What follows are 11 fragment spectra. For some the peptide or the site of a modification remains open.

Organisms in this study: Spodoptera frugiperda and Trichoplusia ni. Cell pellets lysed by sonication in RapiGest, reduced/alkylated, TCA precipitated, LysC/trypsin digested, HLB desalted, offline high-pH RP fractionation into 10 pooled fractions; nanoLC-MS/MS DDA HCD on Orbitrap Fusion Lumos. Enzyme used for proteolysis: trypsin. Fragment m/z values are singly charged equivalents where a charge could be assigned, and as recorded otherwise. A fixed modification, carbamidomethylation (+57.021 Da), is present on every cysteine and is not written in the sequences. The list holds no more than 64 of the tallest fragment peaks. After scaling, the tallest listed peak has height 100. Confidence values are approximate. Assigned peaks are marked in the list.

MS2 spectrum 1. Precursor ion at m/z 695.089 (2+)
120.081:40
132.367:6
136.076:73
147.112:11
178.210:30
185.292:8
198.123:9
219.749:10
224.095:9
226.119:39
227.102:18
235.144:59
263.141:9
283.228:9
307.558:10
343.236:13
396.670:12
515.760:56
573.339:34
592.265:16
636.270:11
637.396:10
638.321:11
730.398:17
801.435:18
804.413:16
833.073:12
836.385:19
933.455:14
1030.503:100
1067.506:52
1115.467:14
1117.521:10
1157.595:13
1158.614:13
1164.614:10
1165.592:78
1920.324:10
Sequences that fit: unknown
Measured neutral mass: 1388.163 Da

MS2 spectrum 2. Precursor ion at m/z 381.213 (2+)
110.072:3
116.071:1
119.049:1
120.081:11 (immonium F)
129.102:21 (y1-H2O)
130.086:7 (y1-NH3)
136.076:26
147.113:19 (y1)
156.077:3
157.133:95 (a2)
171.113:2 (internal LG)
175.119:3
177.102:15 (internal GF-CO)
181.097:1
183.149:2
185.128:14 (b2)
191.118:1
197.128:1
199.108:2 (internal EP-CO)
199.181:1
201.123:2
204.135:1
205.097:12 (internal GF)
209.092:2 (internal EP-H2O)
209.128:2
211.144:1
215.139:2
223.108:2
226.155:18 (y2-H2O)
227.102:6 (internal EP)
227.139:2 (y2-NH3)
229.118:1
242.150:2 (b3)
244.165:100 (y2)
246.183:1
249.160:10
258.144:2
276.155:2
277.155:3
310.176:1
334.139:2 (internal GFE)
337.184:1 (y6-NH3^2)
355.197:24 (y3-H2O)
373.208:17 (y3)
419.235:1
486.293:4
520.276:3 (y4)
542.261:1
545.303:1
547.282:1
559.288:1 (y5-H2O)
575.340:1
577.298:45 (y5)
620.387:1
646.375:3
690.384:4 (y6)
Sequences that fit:
* ALGFEPK (probable, 95%)
Modifications: none
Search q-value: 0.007
Measured neutral mass: 760.411 Da

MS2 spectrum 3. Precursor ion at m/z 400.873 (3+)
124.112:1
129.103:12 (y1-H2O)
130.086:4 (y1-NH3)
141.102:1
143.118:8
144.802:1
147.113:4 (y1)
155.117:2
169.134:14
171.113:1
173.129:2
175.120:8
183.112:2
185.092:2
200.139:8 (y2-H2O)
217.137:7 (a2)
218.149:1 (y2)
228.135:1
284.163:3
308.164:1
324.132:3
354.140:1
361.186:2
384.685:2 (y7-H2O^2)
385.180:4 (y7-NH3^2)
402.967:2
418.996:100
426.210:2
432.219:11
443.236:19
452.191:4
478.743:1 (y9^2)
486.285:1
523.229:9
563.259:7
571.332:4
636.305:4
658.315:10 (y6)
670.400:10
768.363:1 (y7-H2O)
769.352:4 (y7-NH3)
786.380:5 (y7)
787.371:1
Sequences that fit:
* LMGLQSHESAK (probable, 95%)
Modifications: none
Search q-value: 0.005
Protein match: pseudouridine 5'-phosphatase (LOC113499519, A0A7E5W5C2)
Location: 47-57
Measured neutral mass: 1199.597 Da

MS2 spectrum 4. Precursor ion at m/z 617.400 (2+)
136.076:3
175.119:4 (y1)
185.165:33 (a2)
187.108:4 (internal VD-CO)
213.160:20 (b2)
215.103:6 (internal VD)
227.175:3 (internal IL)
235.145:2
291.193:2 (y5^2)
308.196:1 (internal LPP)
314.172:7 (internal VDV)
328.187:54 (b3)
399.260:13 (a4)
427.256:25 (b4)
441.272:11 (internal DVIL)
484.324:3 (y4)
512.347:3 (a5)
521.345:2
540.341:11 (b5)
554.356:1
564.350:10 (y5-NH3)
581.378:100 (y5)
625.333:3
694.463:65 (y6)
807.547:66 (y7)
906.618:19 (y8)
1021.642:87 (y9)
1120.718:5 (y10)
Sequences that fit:
* IVDVILPPIVR (probable, 90%)
* VIDVILPPIVR (unlikely, 10%)
Modifications: none
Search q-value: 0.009
Protein match: Small subunit processome component 20 homolog (LOC113494703, A0A7E5VKX4)
Location: 2639-2649
Measured neutral mass: 1232.785 Da

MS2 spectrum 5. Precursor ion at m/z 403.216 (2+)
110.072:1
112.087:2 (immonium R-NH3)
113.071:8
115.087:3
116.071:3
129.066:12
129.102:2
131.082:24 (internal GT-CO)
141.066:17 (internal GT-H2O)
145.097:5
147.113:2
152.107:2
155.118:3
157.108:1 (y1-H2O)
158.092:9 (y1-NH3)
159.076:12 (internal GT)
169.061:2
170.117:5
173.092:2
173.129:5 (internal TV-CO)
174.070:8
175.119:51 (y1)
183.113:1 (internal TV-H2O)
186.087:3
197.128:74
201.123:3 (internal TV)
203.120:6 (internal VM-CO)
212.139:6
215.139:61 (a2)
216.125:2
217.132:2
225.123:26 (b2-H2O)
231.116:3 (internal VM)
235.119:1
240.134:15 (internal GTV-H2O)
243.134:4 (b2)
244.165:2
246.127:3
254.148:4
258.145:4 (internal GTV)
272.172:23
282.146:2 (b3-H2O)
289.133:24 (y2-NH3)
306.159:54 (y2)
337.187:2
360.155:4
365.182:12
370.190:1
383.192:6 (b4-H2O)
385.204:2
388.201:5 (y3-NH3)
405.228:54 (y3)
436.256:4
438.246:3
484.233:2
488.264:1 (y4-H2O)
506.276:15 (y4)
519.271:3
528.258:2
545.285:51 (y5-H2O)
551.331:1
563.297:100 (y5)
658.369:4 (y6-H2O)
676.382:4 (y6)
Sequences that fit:
* ELGTVMR (probable, 95%)
Modifications: none
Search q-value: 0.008
Measured neutral mass: 804.417 Da

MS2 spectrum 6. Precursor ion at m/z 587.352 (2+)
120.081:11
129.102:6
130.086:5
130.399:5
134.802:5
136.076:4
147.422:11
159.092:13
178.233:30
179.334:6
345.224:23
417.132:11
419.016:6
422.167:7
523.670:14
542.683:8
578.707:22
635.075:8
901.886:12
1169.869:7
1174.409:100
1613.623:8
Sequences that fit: none found
Measured neutral mass: 1172.689 Da

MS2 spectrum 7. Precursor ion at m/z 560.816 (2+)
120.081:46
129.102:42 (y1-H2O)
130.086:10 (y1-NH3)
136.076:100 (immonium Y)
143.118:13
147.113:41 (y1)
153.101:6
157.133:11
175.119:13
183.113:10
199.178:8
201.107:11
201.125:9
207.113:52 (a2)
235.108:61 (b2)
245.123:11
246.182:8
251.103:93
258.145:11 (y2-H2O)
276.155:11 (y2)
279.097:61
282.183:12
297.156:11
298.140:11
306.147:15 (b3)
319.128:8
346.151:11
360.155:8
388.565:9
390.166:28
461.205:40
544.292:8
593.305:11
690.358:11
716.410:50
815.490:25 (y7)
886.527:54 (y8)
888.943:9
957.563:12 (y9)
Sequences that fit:
* YAAVVIDLEK (probable, 95%)
Modifications: none
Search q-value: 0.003
Measured neutral mass: 1119.617 Da

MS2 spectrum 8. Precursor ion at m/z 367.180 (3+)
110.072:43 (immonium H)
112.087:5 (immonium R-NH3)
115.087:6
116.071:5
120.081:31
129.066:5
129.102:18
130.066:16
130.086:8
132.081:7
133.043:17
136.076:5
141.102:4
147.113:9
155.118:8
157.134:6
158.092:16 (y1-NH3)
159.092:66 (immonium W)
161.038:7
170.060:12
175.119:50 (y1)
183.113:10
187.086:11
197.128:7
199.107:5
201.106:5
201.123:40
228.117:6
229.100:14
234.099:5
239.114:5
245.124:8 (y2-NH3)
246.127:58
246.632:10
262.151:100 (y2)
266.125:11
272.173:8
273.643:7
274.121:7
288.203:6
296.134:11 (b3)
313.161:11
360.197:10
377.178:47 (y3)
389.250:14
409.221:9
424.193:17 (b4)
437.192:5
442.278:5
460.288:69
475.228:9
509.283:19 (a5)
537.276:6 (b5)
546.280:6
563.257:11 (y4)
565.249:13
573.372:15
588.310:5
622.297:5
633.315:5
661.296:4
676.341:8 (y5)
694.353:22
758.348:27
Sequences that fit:
* GTHQLWDSR (probable, 95%)
Modifications: none
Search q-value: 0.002
Measured neutral mass: 1098.518 Da

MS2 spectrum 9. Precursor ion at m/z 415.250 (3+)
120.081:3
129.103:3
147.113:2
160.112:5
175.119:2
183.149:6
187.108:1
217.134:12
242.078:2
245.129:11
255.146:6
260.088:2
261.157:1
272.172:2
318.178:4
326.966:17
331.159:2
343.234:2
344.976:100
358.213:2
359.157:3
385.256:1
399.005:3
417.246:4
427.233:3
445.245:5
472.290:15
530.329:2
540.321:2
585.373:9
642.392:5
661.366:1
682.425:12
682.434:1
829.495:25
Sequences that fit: unassigned
Measured neutral mass: 1242.728 Da

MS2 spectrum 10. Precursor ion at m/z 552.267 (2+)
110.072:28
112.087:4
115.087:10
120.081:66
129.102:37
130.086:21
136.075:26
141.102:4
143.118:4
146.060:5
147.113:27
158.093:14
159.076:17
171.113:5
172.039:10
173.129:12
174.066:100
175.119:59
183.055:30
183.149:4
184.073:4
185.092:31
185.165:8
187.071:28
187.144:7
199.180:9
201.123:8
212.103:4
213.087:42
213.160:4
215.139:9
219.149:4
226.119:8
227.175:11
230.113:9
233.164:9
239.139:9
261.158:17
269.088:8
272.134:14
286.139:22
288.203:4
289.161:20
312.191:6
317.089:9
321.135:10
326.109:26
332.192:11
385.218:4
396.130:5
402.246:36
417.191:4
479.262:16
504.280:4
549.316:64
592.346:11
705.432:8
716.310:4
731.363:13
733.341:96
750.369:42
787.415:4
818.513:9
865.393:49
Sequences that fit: not identified
Measured neutral mass: 1102.519 Da

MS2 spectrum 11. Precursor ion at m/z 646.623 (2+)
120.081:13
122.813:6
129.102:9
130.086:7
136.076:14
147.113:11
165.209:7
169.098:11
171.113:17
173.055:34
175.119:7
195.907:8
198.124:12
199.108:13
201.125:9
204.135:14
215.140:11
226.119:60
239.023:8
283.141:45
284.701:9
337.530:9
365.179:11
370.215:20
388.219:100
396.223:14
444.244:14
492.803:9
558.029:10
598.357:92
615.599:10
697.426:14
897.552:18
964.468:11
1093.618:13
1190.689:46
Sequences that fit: unknown
Measured neutral mass: 1291.231 Da